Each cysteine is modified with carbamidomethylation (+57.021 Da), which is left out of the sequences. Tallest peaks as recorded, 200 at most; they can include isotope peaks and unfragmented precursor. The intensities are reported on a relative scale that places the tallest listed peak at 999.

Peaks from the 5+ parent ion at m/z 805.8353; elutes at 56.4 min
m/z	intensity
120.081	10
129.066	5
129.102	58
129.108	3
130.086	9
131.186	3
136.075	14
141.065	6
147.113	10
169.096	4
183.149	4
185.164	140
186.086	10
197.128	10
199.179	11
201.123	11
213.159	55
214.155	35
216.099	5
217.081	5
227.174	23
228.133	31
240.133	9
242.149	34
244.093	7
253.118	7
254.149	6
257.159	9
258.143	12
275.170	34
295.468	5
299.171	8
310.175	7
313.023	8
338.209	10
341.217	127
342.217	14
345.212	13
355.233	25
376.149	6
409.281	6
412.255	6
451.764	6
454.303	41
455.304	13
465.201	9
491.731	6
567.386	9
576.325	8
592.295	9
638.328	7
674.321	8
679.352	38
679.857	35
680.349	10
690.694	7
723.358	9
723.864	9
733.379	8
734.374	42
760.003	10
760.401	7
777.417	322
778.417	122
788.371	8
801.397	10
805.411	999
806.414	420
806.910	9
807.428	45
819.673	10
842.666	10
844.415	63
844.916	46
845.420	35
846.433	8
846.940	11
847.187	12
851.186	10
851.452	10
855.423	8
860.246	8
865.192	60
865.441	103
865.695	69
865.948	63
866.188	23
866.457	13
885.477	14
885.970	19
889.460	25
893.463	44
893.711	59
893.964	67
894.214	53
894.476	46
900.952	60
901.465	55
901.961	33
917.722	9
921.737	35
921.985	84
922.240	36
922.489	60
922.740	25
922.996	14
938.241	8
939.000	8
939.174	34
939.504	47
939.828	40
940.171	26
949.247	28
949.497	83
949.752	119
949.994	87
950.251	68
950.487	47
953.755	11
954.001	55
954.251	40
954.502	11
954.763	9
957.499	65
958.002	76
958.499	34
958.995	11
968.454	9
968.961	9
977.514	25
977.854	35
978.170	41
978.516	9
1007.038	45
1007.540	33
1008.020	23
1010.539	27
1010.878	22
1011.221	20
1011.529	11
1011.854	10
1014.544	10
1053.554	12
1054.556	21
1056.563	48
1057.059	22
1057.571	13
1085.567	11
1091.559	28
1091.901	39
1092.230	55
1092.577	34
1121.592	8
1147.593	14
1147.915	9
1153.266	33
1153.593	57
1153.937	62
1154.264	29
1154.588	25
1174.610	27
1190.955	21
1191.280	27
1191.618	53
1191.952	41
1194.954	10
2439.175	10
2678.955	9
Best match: IVQLLGQNEVDYRQKQVVILSQDSFYRVLTSEQK with an M+1 precursor
Certainty: 85%
Modified residues: none | Formula: C179H291N49O56 | Calculated monoisotopic mass: 4023.1429 Da | Explained intensity: 30% | Backbone bonds with an ion: 18 of 33 | Taxon: Homo sapiens | Neutral mass: 4024.140 Da (M+1 peak) | Residues whose order the peaks leave open: I1-V2, G6-Q7, Y12-Q16, S21-D23, S24-L29, T30-E32
Ion assignments: immonium F (120.081), y1-H2O (129.102), y1-NH3 (130.086), immonium Y (136.075), y1 (147.113), a2 (185.164), b2 (213.159), y2-H2O (257.159), y2-NH3 (258.143), y2 (275.170), int LGQ (299.171), b3 (341.217), b3 isotope (342.217), int QLL (355.233), int QLLG (412.255), b4 (454.303), b4 isotope (455.304), b5 (567.386), int YRQK (576.325), y5 (592.295), y11++ (679.352), y11++ isotope (679.857), y14++ (844.415), y14++ isotope (844.916), y14++ 2nd isotope (845.420), y15++ (900.952), y23+++ (939.174), y23+++ isotope (939.504), y16++ (957.499), y16++ isotope (958.002), y16++ 2nd isotope (958.499), y16++ 3rd isotope (958.995), y24+++ (977.514), y24+++ isotope (977.854), y17++ (1007.038), y17++ isotope (1007.540), y25+++ (1010.539), y25+++ isotope (1010.878), y25+++ 2nd isotope (1011.221), y26+++ (1053.554), y18++ (1056.563), y18++ isotope (1057.059), y27+++ (1091.559), y27+++ isotope (1091.901), y27+++ 2nd isotope (1092.230), y29+++ (1153.266), y29+++ isotope (1153.593), y29+++ 2nd isotope (1153.937), y29+++ 3rd isotope (1154.264), y30+++ (1190.955), y30+++ isotope (1191.280), y30+++ 2nd isotope (1191.618), y30+++ 3rd isotope (1191.952)

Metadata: Organism(s): Homo sapiens. The peptides result from digestion with trypsin. Fragmentation was done with HCD.